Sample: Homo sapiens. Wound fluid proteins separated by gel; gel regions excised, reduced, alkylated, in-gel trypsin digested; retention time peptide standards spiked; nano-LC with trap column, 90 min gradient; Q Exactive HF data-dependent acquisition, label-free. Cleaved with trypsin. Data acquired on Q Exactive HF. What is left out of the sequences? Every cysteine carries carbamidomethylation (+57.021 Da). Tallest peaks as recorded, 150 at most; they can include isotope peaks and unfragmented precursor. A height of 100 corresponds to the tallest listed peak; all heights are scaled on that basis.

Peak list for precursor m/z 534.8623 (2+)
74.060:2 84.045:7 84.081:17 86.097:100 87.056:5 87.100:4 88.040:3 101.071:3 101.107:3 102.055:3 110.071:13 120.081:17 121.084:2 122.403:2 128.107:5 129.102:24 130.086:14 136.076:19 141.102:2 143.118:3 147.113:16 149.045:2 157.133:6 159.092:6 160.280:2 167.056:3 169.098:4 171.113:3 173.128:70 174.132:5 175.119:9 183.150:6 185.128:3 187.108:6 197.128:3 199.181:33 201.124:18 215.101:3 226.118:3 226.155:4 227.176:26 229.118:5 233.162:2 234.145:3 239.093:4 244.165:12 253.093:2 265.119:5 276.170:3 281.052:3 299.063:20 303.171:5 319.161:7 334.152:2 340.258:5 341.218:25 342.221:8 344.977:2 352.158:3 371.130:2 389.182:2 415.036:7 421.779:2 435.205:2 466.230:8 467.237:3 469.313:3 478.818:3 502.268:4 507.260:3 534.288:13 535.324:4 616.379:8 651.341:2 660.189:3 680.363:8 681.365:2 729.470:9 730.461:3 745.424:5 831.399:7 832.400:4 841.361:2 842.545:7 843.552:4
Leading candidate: ILLLFKPPK, confident, 99%
Mods: none
Explained intensity: 48%
Bond coverage: 7 of 8
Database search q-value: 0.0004
Protein: Band 3 anion transport protein (SLC4A1, P02730)
Position in protein: 809-817
Taxon: Homo sapiens
Order taken from the database: none
Peak labels: 147.113 y1, 244.165 y2, 341.218 y3, 469.313 y4, 616.379 y5, 729.470 y6, 842.545 y7, 421.779 y7^2+, 227.176 b2, 340.258 b3, 129.102 y1-18, 130.086 y1-17, 226.155 y2-18, 199.181 a2, 276.170 internal FK, 84.081 Imm-K-17, 86.097 Imm-L/I, 101.107 Imm-K, 120.081 Imm-F, 87.100 Imm-L/I isotope, 121.084 Imm-F isotope, 342.221 y3 isotope, 843.552 y7 isotope